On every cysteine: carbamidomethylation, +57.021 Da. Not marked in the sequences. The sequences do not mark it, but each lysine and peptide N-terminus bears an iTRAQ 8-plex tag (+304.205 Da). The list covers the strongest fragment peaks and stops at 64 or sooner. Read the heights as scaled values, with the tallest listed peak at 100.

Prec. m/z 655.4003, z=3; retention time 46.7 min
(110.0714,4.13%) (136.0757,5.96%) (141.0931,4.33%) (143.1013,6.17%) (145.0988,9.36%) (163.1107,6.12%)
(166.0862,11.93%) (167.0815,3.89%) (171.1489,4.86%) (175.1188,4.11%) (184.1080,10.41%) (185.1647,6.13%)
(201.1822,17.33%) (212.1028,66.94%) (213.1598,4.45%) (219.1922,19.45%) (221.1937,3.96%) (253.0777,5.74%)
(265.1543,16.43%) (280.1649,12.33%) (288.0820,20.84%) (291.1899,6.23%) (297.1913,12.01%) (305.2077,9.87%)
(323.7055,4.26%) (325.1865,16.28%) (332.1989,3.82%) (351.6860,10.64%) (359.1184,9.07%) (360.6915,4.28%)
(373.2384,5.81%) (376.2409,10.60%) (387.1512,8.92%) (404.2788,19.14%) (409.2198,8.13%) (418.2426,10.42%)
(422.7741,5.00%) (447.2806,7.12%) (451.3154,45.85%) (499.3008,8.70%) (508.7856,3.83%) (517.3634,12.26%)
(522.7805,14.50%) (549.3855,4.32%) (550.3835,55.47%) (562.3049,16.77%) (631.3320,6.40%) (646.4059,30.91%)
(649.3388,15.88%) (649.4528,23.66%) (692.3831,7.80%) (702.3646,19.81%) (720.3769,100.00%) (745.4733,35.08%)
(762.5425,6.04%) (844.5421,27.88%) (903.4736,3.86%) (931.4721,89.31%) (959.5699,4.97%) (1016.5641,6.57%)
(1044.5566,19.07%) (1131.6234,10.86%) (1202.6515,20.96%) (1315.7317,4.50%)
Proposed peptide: VIEVVN(deam)GDALVVK
Confidence in the match: firm, 99%
Formula: C75[13C]14H154N20[15N]2O26 | Explained intensity: 34% | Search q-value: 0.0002 | Precursor neutral mass: 1963.179 Da | Stretches of unproven order: G7-D8
Assignments: 451.3154 y1 +K; 550.3835 y2 +V; 649.4528 y3 +V; 762.5425 y4 +L; 404.2788 b1 +V; 517.3634 b2 +I; 646.4059 b3 +E; 745.4733 b4 +V; 844.5421 b5 +V; 959.5699 b6 +N(deam); 1131.6234 b8 +GD; 1202.6515 b9 +A; 1315.7317 b10 +L; 288.0820 int N(deam)GD; 359.1184 int N(deam)GDA; 387.1512 int VN(deam)GD

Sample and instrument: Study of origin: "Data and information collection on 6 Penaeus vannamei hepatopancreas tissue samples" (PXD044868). Sampled organism(s): Penaeus vannamei. Conditions of this sample: material: hepatopancreas; treatment: white spot syndrome virus infection; time: 12 h post infection. Digest: trypsin. Instrument used: Q Exactive HF.